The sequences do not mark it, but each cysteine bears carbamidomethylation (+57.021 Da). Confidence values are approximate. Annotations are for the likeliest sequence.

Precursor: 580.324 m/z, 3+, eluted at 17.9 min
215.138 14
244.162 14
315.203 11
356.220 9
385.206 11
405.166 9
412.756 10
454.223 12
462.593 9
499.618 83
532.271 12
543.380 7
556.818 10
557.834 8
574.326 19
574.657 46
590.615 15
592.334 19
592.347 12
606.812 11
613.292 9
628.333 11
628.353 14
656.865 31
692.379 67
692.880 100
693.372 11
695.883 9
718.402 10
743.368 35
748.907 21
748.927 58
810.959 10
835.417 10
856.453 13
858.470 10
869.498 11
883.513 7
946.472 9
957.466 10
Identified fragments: 244.162 y2 | 315.203 y3 | 743.368 y7 | 856.453 y8 | 556.818 y10^2 | 592.347 y11^2 | 656.865 y12^2 | 692.379 y13^2 | 748.927 y14^2 | 499.618 y14^3 | 356.220 b3 | 883.513 b8 | 215.138 a2 | 574.326 p-H2O^3 | 574.657 p-NH3^3 | 385.206 int LAEA | 692.880 y13^2 M+1
Possible identities:
- EILAEAKKLNDAQAPK [confident, 99%]
Modifications: none | Formula: C76H131N21O25 | Share of listed intensity explained: 68% | Source protein: Immunoglobulin G-binding protein A (spa, P38507) | Taxon: Staphylococcus aureus | Neutral mass: 1737.950 Da

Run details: Source species: Homo sapiens. The sample was digested using trypsin. Spectrometer: Bruker Daltonics timsTOF series.